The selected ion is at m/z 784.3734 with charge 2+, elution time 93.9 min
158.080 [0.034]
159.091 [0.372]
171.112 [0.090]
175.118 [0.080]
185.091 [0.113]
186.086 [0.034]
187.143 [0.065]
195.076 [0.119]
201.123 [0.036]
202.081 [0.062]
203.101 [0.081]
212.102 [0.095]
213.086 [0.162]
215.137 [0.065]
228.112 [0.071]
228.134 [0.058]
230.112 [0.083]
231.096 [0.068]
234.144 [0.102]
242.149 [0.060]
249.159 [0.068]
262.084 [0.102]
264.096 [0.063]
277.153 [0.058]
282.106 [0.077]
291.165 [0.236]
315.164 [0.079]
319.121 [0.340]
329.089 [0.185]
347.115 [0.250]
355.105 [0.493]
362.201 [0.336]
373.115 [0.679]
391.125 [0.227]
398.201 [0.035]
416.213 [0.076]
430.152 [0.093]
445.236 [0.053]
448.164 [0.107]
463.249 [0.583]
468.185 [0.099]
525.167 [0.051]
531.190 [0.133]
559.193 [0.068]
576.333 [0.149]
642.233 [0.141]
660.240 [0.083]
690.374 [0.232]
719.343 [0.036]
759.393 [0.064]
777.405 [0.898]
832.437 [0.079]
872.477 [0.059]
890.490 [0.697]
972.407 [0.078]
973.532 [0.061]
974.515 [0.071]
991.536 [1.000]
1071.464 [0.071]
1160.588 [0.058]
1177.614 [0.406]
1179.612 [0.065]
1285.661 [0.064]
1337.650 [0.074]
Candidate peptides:
  ETC(cam)WTISNITAGSK	confident
Elemental formula: C66H106N18O24S | Calculated mass: 1566.7348 Da | Precursor error: -1.6 ppm | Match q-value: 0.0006 | Order not fixed by the main ion series: E1-T2, S13-K14
Peak labels: immonium W 159.09, internal-TI-CO 187.14, internal-IS 201.12, internal-SN 202.08, a2 203.10, internal-TAG-H2O 212.10, b2-H2O 213.09, internal-TI 215.14, internal-NI 228.13, internal-TAG 230.11, b2 231.10, y2 234.14, internal-TC(cam) 262.08, y3 291.17, internal-ISN 315.16, internal-C(cam)W-CO 319.12, internal-C(cam)W 347.12, y4 362.20, b3-H2O 373.12, b3 391.13, internal-TISN 416.21, internal-TC(cam)W-H2O 430.15, y5-H2O 445.24, internal-TC(cam)W 448.16, y5 463.25, b4-H2O 559.19, y6 576.33, b5-H2O 660.24, y7 690.37, y8-H2O 759.39, y8 777.41, y9-H2O 872.48, y9 890.49, y10-H2O 973.53, y10-NH3 974.52, y10 991.54, y11-NH3 1160.59, y11 1177.61, y12 1337.65

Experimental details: Digestion of the proteins employed trypsin. Spectra were acquired by HCD fragmentation; the instrument was Q Exactive.